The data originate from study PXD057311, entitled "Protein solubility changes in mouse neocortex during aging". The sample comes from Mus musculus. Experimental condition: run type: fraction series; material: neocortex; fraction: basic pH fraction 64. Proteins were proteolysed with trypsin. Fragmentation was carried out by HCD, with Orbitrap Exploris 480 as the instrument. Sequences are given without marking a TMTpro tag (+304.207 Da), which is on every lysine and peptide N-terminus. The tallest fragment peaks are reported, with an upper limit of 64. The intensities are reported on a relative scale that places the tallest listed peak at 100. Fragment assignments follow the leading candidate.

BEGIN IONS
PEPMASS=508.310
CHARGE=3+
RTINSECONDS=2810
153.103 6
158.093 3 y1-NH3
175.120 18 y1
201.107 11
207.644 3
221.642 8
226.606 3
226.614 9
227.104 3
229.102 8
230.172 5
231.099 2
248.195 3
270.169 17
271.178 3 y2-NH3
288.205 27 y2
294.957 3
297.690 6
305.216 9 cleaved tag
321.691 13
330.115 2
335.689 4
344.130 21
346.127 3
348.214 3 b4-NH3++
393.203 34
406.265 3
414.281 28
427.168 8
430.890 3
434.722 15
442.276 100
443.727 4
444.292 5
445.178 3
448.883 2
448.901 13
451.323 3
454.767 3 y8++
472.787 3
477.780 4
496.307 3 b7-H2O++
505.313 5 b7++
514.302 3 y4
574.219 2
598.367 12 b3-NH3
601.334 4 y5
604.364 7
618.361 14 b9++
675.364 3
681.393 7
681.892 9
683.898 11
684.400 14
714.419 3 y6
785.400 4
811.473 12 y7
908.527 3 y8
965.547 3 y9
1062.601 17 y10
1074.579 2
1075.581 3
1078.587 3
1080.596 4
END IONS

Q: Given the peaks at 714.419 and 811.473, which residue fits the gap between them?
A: They sit 97.054 apart, and that matches proline (P) (residue mass 97.053).

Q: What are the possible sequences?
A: RPGPPLSPEIR - 99%

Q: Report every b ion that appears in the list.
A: b7 and b9.

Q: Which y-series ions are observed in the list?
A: y1, y2, y4, y5, y6, y7, y8, y9 and y10.

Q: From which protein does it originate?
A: Chromosome alignment-maintaining phosphoprotein 1 (Champ1, Q8K327), residues 410 to 420.